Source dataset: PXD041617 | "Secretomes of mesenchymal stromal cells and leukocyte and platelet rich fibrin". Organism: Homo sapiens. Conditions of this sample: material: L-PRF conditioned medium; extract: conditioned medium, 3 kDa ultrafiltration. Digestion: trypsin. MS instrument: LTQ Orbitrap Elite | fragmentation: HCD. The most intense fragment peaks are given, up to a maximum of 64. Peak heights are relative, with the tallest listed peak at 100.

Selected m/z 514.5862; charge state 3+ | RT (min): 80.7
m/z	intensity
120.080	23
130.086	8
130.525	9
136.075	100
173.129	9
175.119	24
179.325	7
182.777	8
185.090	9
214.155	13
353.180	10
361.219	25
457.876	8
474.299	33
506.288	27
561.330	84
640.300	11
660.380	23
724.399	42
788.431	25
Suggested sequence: DSNETTGLYSLSVR (fairly high)
Mods: none
Elemental formula: C64H104N18O26
Calculated monoisotopic mass: 1540.7369 Da
Mass error: -0.1 ppm
Explained intensity: 62%
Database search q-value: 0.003
Identified fragments:
- imm. Y, 136.08
- y1, 175.12
- y3, 361.22
- y4, 474.30
- y5, 561.33
- y6, 724.40